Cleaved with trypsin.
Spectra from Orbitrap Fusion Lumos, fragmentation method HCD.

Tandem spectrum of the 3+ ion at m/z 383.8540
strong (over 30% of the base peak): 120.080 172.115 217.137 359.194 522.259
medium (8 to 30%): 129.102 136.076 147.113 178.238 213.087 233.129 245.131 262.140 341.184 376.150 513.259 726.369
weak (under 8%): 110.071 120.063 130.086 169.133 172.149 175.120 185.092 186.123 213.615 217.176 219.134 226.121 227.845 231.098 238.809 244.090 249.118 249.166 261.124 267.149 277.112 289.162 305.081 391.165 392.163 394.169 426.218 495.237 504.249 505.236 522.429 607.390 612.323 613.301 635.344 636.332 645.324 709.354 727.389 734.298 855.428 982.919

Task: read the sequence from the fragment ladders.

The precursor sits at m/z 383.8540 with charge 3+, so the neutral mass is 1148.540 Da.

y ions read from the C-terminal end; the starting point is water plus a proton (19.018):
y1 175.120: +156.102 = R
y2 289.162: +114.042 = N
y3 426.218: +137.056 = H
y4 513.259: +87.041 = S
y5 612.323: +99.064 = V
y6 726.369: +114.046 = N
From: last y ion; to: whole peptide (MH+); difference: 423.18 = a stretch that the mass alone does not identify

Together the steps give <gap 423.18>NVSHNR, with each open stretch written as its mass.

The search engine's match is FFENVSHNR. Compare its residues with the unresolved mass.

423.18 Da is FFE, whose residues add up to 423.179.
Total: 1148.536 Da calculated, 1148.540 Da from the precursor.

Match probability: 99%
Interpreted peaks: 120.08: imm. F, 513.26: y(4)+, 726.37: y(6)+, 612.32: y(5)+, 267.15: a(2)+, 426.22: y(3)+, 289.16: y(2)+, 175.12: y(1)+, 213.62: y(3)++, 110.07: imm. H